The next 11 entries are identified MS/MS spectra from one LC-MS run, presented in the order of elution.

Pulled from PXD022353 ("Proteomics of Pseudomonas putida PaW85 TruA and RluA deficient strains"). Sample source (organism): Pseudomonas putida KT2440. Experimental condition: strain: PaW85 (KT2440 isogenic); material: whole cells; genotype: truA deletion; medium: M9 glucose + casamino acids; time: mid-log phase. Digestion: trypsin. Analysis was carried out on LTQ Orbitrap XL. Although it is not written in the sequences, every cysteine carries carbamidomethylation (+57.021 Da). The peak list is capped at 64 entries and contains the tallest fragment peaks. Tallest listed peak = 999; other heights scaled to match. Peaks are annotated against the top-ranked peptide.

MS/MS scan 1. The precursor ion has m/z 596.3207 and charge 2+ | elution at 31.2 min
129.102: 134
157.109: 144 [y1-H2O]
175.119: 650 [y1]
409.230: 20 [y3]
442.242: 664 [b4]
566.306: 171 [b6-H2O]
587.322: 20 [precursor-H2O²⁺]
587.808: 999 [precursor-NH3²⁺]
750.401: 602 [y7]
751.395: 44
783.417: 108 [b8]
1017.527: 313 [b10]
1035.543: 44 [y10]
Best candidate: RLGDAAAQPHR
Confidence: 90%
Other contenders: none found
Protein's organism: Pseudomonas putida | Measured neutral mass: 1190.627 Da

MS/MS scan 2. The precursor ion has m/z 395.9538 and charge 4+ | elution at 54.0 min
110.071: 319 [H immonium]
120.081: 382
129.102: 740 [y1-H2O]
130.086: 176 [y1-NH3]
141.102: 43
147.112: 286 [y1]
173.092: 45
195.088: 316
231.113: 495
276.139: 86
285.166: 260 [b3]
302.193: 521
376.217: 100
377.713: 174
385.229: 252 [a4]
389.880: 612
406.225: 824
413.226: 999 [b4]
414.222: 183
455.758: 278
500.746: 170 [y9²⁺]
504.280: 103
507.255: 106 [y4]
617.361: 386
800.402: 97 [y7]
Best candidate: RAGQPAAEGVHWSSK
Confidence: 90%
Other contenders: none found
Protein's organism: Pseudomonas putida | Measured neutral mass: 1579.786 Da

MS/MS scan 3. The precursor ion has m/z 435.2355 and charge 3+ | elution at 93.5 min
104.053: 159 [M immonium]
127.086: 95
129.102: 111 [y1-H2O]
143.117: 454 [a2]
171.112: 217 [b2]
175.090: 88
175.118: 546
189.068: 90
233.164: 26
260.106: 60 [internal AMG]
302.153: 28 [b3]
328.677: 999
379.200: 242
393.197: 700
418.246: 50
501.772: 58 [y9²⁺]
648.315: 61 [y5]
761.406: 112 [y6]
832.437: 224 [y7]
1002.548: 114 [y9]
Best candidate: VAMGLALEEKDK
Confidence: 90%
Other contenders: none found
Protein's organism: Pseudomonas putida | Measured neutral mass: 1302.685 Da

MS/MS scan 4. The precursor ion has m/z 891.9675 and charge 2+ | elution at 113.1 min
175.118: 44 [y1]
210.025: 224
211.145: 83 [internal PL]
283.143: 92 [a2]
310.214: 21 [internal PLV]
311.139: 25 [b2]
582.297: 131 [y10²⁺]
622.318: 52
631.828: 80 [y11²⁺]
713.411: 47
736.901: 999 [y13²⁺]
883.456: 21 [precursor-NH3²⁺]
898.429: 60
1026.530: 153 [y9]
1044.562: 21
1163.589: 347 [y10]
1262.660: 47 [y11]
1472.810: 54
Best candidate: FYPLVHNTHESGILR
Confidence: 90%
Other contenders: none found
Protein's organism: Pseudomonas putida | Measured neutral mass: 1781.920 Da

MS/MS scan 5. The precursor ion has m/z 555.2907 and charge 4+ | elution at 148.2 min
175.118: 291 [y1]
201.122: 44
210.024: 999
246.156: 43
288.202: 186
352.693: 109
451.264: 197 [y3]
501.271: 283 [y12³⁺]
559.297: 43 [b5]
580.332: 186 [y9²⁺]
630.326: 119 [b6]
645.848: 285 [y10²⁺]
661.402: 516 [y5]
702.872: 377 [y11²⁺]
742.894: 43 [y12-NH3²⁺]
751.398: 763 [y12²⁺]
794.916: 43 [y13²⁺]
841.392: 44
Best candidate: AKIDMASPNMNLRDPILYR
Confidence: 99%
Other contenders: none found
Protein's organism: Pseudomonas putida | Measured neutral mass: 2217.134 Da

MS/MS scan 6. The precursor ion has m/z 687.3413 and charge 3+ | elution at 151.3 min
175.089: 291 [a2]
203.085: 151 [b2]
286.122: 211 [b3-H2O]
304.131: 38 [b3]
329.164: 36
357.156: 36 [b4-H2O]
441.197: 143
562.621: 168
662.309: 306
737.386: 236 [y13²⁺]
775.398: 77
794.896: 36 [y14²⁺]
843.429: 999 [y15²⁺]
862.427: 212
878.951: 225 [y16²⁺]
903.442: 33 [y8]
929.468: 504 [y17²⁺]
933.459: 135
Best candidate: AMTAPDGMIRIPLNEESSK
Confidence: 90%
Other contenders: none found
Protein's organism: Pseudomonas putida | Measured neutral mass: 2059.002 Da

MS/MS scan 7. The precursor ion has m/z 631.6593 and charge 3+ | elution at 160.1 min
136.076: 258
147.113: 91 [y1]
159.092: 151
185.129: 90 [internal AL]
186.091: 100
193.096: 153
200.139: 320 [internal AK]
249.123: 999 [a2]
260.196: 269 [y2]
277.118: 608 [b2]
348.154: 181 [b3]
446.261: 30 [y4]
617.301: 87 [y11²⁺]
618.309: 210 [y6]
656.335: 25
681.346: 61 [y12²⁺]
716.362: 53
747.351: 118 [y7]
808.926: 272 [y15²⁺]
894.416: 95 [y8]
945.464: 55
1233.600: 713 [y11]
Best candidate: FEALAKPELFEGDADLK
Confidence: 99%
Other contenders: none found
Protein's organism: Pseudomonas putida | Measured neutral mass: 1891.956 Da

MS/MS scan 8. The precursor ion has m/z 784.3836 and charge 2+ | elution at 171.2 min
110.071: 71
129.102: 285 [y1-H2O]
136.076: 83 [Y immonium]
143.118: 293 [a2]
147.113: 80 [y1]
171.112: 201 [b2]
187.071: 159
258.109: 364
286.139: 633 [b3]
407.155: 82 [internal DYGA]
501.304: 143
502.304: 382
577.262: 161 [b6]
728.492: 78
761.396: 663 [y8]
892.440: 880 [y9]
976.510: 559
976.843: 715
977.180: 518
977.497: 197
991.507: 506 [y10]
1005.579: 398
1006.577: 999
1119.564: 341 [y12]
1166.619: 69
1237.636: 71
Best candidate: AVDYGAVMGAMGGLQK
Confidence: 99%
Other contenders: none found
Protein's organism: Pseudomonas putida | Measured neutral mass: 1566.753 Da

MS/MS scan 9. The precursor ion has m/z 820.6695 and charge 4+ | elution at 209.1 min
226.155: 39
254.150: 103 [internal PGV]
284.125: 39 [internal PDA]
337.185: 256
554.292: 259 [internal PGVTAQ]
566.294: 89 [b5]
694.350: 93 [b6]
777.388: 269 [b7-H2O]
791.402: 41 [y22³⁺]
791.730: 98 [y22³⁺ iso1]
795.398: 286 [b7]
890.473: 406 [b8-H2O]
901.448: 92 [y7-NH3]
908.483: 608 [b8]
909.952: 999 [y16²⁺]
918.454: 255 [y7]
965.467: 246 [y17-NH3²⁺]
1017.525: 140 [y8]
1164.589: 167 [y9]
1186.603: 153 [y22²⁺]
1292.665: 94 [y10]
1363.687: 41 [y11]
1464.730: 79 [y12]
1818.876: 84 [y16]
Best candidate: SLHDLQTLPGVTAQPDAATAQFVFNHTMLR
Confidence: 90%
Other contenders: none found
Protein's organism: Pseudomonas putida | Measured neutral mass: 3278.649 Da

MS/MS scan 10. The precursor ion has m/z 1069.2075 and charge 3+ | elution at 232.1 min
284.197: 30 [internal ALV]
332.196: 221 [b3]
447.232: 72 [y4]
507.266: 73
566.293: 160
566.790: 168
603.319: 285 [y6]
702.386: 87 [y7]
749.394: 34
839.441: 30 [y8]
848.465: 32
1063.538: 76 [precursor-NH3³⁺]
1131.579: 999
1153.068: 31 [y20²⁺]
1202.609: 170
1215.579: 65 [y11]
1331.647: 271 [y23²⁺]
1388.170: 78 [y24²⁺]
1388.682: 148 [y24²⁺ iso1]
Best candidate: FALVLDELKTEEFEVNLNDFHVGVGQSR
Confidence: 90%
Other contenders: none found
Protein's organism: Pseudomonas putida | Measured neutral mass: 3204.601 Da

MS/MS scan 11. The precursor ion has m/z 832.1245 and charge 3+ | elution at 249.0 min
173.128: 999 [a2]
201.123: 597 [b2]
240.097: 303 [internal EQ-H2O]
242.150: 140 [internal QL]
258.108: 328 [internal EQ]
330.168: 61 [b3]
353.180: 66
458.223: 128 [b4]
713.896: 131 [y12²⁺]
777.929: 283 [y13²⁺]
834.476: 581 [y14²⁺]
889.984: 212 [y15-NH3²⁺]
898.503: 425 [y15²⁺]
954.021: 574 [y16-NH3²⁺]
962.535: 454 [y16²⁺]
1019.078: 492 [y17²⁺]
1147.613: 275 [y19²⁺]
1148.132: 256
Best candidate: SLEQLQQLQADLLNLRENLQK
Confidence: 90%
Other contenders: none found
Protein's organism: Pseudomonas putida | Measured neutral mass: 2493.352 Da